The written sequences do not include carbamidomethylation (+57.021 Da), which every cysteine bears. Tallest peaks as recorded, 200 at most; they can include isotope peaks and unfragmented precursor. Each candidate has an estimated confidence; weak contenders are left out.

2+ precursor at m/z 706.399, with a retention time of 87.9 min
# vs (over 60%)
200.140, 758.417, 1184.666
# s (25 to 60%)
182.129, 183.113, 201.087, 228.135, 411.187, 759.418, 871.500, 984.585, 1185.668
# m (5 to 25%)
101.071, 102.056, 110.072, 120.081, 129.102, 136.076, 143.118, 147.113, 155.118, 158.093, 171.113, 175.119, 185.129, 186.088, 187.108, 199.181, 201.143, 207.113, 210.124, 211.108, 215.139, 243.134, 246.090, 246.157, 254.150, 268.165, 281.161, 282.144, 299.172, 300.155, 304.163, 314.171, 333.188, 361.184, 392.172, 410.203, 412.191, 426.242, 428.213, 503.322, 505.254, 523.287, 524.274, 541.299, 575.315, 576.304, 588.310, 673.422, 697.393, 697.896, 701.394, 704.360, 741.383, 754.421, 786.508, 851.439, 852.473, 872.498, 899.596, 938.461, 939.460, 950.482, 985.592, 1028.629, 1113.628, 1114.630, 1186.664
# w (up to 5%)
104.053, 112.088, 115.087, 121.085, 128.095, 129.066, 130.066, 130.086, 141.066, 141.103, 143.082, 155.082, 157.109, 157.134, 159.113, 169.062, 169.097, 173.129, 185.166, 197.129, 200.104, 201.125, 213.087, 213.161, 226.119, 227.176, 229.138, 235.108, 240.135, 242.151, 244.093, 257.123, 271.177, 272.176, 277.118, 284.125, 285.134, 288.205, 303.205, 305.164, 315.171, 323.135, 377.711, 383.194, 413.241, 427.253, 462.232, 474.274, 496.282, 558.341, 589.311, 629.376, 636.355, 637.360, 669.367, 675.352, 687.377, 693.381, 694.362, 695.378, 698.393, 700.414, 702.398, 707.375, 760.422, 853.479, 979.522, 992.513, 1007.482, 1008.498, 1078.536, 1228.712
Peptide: QVAELIGLNLDRA
Est. probability: 0.99
Mods: none | Share of listed intensity explained: 62% | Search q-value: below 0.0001 | Source protein: Alpha/beta hydrolase fold protein (Pden_3821, A1B8P3) | Residues: 244-256 | Species: Paracoccus denitrificans | Precursor neutral mass: 1410.783 Da | Stretches of unproven order: Q1-V2, N9-L10, R12-A13
Identified fragments: a(1) (101.07) | imm E (102.06) | imm R-NH3 (112.09) | int(VA-CO) (143.12) | int(VA) (171.11) | int(LI-CO) (199.18) | a(2) (200.14) | int(AE) (201.09) | a(2) iso1 (201.14) | b(2)-H2O (210.12) | b(2)-NH3 (211.11) | int(EL-CO) (215.14) | int(LI) (227.18) | b(2) (228.14) | b(2) iso1 (229.14) | int(EL) (243.13) | y(2) (246.16) | a(3) (271.18) | b(3)-H2O (281.16) | b(3)-NH3 (282.14) | b(3) (299.17) | int(VAE) (300.16) | int(AEL) (314.17) | y(3) (361.18) | b(4)-H2O (410.20) | b(4)-NH3 (411.19) | b(4)-NH3 iso1 (412.19) | int(VAEL) (413.24) | y(8)-H2O(2+) (427.25) | b(4) (428.21) | b(5)-H2O (523.29) | b(5)-NH3 (524.27) | b(5) (541.30) | y(5) (588.31) | y(5) iso1 (589.31) | prec-H2O(2+) (697.39) | prec-H2O(2+) iso1 (697.90) | prec-H2O(2+) iso2 (698.39) | y(6) (701.39) | y(6) iso1 (702.40) | y(7) (758.42) | y(7) iso1 (759.42) | y(7) iso2 (760.42) | y(8) (871.50) | y(8) iso1 (872.50) | y(9) (984.59) | y(9) iso1 (985.59) | y(10) (1113.63) | y(10) iso1 (1114.63) | y(11) (1184.67) | y(11) iso1 (1185.67) | y(11) iso2 (1186.66)

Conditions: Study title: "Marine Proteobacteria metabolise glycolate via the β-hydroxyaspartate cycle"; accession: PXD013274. The sample material stems from Paracoccus denitrificans PD1222. The sample: strain: PD1222; material: cells; time: mid-exponential phase; extract: SDS lysate, tryptic peptides (SP3). The protein sample was treated with trypsin for digestion. The instrument in this experiment was Q Exactive.